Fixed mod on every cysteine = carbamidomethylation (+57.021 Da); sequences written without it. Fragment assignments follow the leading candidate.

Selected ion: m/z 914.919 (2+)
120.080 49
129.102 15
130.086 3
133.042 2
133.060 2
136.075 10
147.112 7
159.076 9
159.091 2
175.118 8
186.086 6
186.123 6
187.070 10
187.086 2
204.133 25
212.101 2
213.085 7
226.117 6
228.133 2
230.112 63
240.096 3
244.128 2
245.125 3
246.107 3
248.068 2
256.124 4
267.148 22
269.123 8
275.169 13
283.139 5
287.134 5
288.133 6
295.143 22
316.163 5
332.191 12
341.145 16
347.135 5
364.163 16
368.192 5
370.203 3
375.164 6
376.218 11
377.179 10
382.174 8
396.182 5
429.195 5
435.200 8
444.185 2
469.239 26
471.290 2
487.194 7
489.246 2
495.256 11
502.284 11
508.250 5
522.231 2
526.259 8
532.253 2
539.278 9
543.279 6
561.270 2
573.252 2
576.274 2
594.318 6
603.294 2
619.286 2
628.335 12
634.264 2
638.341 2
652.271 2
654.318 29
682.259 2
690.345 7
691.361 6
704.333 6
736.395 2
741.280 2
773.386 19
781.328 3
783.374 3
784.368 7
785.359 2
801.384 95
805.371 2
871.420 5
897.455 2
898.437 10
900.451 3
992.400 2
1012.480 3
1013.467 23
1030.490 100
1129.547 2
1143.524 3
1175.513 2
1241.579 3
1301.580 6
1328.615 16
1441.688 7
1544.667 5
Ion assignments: 133.06 is y1 | 230.11 is y2 | 377.18 is y3 | 690.35 is y6 | 805.37 is y7 | 1030.49 is y10 | 1129.55 is y11 | 295.14 is b2 | 382.17 is b3 | 212.10 is y2-18 | 213.09 is y2-17 | 1012.48 is y10-18 | 1013.47 is y10-17 | 364.16 is b3-18 | 435.20 is b4-18 | 522.23 is b5-18 | 682.26 is b6-18 | 781.33 is b7-18 | 267.15 is a2 | 226.12 is PGA internal | 246.11 is SAS internal | 341.15 is PGAD internal | 347.14 is SCV internal | 469.24 is PGADK internal | 526.26 is PGADKG internal | 120.08 is imm(F) | 133.04 is imm(C(cam))
Sequence: FFSASCVPGADKGQFPN
Assignment confidence: secure
Molecular formula: C82H117N21O25S
Monoisotopic mass: 1827.8250 Da
Bond coverage: 9 of 16
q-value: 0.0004
Protein match: Lactotransferrin (LTF, P02788)
Peptide ends: one end was not made by the enzyme
Order not shown by the fragments: A4-C6, P8-A10, K12-Q14

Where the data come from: Source organism: Homo sapiens. Affinity-based chemoproteomics was used to find protein targets of the G9a/GLP inhibitor UNC0638 and its inactive control UNC0737. A biotinylated UNC0638 analogue on streptavidin beads enriched binders from MCF7 or PBMC lysates pre-incubated with DMSO, UNC0638 or UNC0737 as competitors. Lysates competed with 20 µM compound or DMSO, enriched on UNC0965 streptavidin beads, eluted, reduced, alkylated, precipitated, trypsin digested, SPE desalted; nano-UPLC EASY-spray C18, 60 min gradient, Q Exactive DDA top15 HCD, label-free quantification. Sample conditions: strain: peripheral blood mononuclear cells; material: whole cell lysate; extract: affinity pull-down on immobilised UNC0965 (biotinylated UNC0638). Peptides were produced with trypsin as the protease. Instrument | Q Exactive. Processing: isotope clusters collapsed and converted to charge 1; other peaks left as measured.